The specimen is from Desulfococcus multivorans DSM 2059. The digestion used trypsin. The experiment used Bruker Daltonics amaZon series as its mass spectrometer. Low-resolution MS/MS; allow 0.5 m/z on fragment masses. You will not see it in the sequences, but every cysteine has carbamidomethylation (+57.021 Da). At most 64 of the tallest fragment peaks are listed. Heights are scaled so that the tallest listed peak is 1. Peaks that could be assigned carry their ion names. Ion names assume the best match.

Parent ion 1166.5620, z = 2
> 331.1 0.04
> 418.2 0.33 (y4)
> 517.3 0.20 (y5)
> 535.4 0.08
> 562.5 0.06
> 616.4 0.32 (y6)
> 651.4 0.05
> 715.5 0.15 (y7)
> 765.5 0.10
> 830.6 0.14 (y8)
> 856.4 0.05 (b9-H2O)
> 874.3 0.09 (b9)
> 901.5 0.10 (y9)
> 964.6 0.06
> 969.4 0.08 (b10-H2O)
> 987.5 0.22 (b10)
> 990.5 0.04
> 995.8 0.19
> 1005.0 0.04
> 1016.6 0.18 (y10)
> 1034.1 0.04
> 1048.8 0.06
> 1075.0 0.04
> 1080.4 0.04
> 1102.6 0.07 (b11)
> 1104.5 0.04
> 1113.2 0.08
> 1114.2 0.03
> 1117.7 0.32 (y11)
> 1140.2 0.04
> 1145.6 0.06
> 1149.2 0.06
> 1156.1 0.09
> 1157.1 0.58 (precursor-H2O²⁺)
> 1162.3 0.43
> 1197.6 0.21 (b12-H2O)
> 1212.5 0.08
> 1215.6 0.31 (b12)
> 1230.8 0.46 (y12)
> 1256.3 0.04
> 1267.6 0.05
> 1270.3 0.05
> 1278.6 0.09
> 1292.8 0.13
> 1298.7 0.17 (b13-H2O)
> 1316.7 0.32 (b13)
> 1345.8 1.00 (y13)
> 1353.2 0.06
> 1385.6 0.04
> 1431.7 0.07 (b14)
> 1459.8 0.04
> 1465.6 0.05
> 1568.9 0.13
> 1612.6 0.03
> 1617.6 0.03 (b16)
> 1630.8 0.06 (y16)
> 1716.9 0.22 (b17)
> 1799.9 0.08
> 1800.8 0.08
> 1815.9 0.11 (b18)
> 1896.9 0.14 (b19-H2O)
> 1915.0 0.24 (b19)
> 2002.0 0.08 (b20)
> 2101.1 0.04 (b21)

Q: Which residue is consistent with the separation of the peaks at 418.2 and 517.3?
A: Here the gap is 99.1, a match for valine (V) with its residue mass of 99.1.

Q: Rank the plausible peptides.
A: ELVSDASGDIDLTDADVVVSVGR - very strong

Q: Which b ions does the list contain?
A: b9, b10, b11, b12, b13, b14, b16, b17, b18, b19, b20 and b21.

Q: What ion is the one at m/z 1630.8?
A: What appears at m/z 1630.8 is y16, namely the last 16 residues (GDIDLTDADVVVSVGR), charge 1+.

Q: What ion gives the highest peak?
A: It is y13 at m/z 1345.8: the last 13 residues (DLTDADVVVSVGR), charge 1+.